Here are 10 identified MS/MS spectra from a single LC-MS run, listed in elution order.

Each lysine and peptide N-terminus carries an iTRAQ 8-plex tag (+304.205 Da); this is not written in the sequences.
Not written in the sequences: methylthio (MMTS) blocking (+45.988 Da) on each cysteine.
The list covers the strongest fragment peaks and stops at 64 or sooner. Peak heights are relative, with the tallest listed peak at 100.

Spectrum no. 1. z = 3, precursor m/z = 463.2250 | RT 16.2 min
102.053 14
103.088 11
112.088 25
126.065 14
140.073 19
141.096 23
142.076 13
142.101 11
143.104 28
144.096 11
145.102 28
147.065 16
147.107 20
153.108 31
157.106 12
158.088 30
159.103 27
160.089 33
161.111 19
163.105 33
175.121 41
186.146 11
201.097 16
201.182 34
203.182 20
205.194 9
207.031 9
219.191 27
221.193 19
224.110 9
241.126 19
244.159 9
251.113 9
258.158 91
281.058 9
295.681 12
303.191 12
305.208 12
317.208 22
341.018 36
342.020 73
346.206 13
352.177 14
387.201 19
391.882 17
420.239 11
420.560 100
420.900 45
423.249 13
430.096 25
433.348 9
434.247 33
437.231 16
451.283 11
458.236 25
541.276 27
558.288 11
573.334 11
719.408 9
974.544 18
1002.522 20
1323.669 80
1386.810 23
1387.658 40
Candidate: EREM(ox)AEM(ox)R 90%
Calculated monoisotopic mass: 1386.6538 Da
Matched intensity: 22%
Bonds covered: 4 of 7
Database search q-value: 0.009
Fragment matches: 175.121 is y1 | 434.247 is b1 | 295.681 is b2(2+) | 719.408 is b3 | 258.158 is y2-64 | 387.201 is y3-64 | 458.236 is y4-64 | 573.334 is b2-17 | 1002.522 is b6-64 | 1387.658 is prec | 112.088 is imm(R-17)

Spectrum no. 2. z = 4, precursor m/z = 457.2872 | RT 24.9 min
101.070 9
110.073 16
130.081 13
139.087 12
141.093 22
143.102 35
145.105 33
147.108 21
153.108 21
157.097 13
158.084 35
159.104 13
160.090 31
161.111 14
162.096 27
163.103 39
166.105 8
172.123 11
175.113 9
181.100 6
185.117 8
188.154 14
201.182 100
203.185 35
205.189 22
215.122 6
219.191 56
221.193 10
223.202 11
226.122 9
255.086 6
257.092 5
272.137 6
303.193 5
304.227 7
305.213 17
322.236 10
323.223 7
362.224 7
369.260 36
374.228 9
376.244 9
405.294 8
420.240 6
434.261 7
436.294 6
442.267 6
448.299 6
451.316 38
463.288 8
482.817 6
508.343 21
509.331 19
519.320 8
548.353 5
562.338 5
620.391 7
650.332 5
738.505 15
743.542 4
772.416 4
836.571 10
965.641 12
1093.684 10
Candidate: KVQEPQGK 90%
Calculated monoisotopic mass: 1825.1190 Da
Matched intensity: 15%
Bonds covered: 6 of 7
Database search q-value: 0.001
Fragment matches: 451.316 is y1 | 508.343 is y2 | 369.260 is b1(2+) | 836.571 is b2 | 482.817 is b3(2+) | 1093.684 is b4 | 101.070 is imm(Q) | 305.213 is tag ion

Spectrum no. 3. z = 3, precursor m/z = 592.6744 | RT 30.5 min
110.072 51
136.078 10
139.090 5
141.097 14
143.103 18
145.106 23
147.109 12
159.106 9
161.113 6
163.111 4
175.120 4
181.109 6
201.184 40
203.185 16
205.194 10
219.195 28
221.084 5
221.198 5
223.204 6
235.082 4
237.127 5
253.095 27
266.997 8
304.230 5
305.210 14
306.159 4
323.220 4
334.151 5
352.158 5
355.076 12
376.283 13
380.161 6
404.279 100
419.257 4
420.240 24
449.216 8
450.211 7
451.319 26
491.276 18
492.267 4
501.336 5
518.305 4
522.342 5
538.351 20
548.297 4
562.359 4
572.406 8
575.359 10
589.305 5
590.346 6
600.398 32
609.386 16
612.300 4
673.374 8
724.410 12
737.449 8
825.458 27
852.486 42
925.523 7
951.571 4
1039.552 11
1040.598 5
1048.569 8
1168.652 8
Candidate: VPVHDVTDASK 99%
Calculated monoisotopic mass: 1775.0039 Da
Matched intensity: 48%
Bonds covered: 10 of 10
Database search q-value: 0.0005
Fragment matches: 451.319 is y1 | 538.351 is y2 | 609.386 is y3 | 724.410 is y4 | 825.458 is y5 | 1039.552 is y7 | 404.279 is b1 | 501.336 is b2 | 600.398 is b3 | 737.449 is b4 | 852.486 is b5 | 376.283 is a1 | 572.406 is a3 | 352.158 is internal VHD | 449.216 is internal PVHD | 110.072 is imm(H) | 305.210 is tag ion

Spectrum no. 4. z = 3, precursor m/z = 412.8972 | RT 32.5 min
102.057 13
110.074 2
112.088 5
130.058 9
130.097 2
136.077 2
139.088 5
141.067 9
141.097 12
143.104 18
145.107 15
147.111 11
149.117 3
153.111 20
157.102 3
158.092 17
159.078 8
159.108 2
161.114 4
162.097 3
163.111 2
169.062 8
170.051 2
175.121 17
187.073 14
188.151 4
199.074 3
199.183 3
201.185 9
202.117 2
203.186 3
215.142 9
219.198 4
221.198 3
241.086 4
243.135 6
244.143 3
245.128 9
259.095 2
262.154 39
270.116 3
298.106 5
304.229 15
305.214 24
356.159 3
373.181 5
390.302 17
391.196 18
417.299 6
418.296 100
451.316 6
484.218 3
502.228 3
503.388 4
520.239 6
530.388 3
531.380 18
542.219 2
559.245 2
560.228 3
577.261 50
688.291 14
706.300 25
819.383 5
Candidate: LLEGEESR 99%
Calculated monoisotopic mass: 1235.6664 Da
Matched intensity: 68%
Bonds covered: 7 of 7
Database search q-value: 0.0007
Fragment matches: 175.121 is y1 | 262.154 is y2 | 391.196 is y3 | 520.239 is y4 | 577.261 is y5 | 706.300 is y6 | 819.383 is y7 | 418.296 is b1 | 531.380 is b2 | 158.092 is y1-17 | 244.143 is y2-18 | 245.128 is y2-17 | 373.181 is y3-18 | 502.228 is y4-18 | 559.245 is y5-18 | 560.228 is y5-17 | 688.291 is y6-18 | 390.302 is a1 | 503.388 is a2 | 159.078 is internal EG-28 | 169.062 is internal EG-18 | 187.073 is internal EG | 215.142 is internal LE-28 | 243.135 is internal LE | 259.095 is internal EE | 102.057 is imm(E) | 112.088 is imm(R-17) | 305.214 is tag ion

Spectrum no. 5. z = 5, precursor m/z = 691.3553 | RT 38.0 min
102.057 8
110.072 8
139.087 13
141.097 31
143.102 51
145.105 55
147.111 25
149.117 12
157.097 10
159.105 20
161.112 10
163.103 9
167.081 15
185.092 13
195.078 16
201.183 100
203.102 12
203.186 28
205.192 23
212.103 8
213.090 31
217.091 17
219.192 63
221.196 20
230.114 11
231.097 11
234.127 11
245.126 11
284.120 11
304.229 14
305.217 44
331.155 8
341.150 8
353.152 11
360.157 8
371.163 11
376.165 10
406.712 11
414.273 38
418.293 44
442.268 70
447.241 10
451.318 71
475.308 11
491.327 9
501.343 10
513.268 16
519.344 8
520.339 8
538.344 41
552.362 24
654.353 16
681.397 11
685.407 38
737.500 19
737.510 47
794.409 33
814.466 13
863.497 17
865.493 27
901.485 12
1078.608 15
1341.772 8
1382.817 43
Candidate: KPFMLDEEGDTQTEETQPSETK 90%
Calculated monoisotopic mass: 3451.7433 Da
Matched intensity: 13%
Bonds covered: 6 of 21
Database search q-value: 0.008
Fragment matches: 451.318 is y1 | 552.362 is y2 | 681.397 is y3 | 865.493 is y5 | 737.510 is b1 | 491.327 is b3(2+)

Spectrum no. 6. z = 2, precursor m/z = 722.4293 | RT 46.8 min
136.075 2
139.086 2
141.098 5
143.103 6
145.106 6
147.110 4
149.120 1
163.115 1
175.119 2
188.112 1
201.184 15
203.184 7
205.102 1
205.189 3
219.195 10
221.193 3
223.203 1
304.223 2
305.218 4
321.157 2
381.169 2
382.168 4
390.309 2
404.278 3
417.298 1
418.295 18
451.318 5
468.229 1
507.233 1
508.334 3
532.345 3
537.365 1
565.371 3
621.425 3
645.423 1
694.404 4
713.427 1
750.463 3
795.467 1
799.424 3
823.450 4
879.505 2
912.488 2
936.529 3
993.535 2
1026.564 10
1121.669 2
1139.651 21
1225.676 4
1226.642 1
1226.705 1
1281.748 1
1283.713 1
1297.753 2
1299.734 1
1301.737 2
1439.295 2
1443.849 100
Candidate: LFEELGK 90%
Calculated monoisotopic mass: 1442.8594 Da
Matched intensity: 21%
Bonds covered: 6 of 6
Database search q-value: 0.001
Fragment matches: 451.318 is y1 | 508.334 is y2 | 621.425 is y3 | 750.463 is y4 | 879.505 is y5 | 1026.564 is y6 | 418.295 is b1 | 565.371 is b2 | 694.404 is b3 | 823.450 is b4 | 936.529 is b5 | 390.309 is a1 | 537.365 is a2 | 713.427 is prec-18(2+)

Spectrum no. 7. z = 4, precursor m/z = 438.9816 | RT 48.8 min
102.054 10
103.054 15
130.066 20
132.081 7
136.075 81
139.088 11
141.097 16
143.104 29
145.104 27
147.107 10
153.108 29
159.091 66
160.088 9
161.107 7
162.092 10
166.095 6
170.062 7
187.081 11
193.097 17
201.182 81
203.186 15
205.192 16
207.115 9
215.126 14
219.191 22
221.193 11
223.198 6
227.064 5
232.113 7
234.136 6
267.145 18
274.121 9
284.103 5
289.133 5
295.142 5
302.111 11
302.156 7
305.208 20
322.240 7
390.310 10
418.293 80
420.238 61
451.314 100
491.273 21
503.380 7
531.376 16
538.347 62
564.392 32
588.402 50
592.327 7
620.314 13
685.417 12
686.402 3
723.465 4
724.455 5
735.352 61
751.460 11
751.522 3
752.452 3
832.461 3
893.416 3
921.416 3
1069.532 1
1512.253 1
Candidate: DAEDWFFSK 99%
Calculated monoisotopic mass: 1751.8980 Da
Matched intensity: 35%
Bonds covered: 8 of 8
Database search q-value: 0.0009
Fragment matches: 451.314 is y1 | 538.347 is y2 | 685.417 is y3 | 420.238 is b1 | 491.273 is b2 | 620.314 is b3 | 735.352 is b4 | 921.416 is b5 | 592.327 is a3 | 102.054 is imm(E) | 159.091 is imm(W) | 305.208 is tag ion

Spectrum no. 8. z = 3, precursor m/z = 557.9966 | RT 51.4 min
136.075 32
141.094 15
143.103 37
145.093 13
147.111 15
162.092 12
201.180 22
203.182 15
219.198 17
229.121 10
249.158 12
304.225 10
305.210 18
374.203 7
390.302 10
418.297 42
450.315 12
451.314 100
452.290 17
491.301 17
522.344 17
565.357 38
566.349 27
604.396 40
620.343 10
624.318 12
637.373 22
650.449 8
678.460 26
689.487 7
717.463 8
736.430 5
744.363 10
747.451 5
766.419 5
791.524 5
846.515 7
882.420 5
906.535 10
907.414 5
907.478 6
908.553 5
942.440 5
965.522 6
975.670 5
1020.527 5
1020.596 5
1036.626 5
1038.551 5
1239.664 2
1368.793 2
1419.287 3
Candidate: LFILDEADK 99%
Calculated monoisotopic mass: 1670.9704 Da
Matched intensity: 41%
Bonds covered: 8 of 8
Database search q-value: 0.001
Fragment matches: 451.314 is y1 | 566.349 is y2 | 637.373 is y3 | 766.419 is y4 | 418.297 is b1 | 565.357 is b2 | 678.460 is b3 | 791.524 is b4 | 620.343 is y3-17 | 390.302 is a1 | 650.449 is a3 | 305.210 is tag ion

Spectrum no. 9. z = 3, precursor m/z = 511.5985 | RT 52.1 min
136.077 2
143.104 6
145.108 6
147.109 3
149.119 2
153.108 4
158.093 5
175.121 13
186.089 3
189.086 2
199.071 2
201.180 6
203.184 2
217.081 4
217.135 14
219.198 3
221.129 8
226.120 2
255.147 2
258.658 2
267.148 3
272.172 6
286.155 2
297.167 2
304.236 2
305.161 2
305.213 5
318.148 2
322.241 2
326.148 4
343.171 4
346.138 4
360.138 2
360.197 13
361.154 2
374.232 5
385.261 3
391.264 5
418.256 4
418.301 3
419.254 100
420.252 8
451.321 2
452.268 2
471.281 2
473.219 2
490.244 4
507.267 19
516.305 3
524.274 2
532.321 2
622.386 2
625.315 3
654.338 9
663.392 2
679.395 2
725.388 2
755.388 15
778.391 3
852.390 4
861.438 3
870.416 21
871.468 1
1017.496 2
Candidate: NPFDTFFGQR 99%
Calculated monoisotopic mass: 1531.7726 Da
Matched intensity: 63%
Bonds covered: 8 of 9
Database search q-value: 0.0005
Fragment matches: 175.121 is y1 | 360.197 is y3 | 507.267 is y4 | 654.338 is y5 | 755.388 is y6 | 870.416 is y7 | 1017.496 is y8 | 419.254 is b1 | 516.305 is b2 | 778.391 is b4 | 158.093 is y1-17 | 286.155 is y2-17 | 343.171 is y3-17 | 490.244 is y4-17 | 852.390 is y7-18 | 861.438 is b5-18 | 391.264 is a1 | 186.089 is internal GQ | 189.086 is internal DT-28 | 199.071 is internal DT-18 | 217.081 is internal DT | 305.213 is tag ion

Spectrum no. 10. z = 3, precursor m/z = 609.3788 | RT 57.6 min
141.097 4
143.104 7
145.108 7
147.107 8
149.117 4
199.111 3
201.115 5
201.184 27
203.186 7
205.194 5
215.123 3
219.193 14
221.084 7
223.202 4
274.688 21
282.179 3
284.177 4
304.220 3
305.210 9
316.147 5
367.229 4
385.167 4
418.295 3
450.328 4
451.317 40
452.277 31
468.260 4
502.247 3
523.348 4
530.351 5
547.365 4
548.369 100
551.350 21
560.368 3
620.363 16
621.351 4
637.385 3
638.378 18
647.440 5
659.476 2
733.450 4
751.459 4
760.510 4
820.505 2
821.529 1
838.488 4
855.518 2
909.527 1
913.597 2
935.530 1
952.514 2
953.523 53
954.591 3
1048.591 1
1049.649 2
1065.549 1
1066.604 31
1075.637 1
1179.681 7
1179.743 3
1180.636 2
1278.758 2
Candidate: FVSISDLLVPK 99%
Calculated monoisotopic mass: 1825.1174 Da
Matched intensity: 68%
Bonds covered: 10 of 10
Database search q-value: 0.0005
Fragment matches: 451.317 is y1 | 548.369 is y2 | 274.688 is y2(2+) | 647.440 is y3 | 760.510 is y4 | 452.277 is b1 | 551.350 is b2 | 638.378 is b3 | 751.459 is b4 | 838.488 is b5 | 953.523 is b6 | 1066.604 is b7 | 1179.681 is b8 | 1278.758 is b9 | 620.363 is b3-18 | 733.450 is b4-18 | 1048.591 is b7-18 | 523.348 is a2 | 316.147 is internal ISD | 305.210 is tag ion

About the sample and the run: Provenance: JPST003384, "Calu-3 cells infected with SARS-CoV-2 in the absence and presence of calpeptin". The sample was sourced from Homo sapiens. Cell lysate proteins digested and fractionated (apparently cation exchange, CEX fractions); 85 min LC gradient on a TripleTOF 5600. The sample: strain: Calu-3; material: cells. Proteins were subjected to digestion with trypsin. Mass spectrometer: TripleTOF 5600.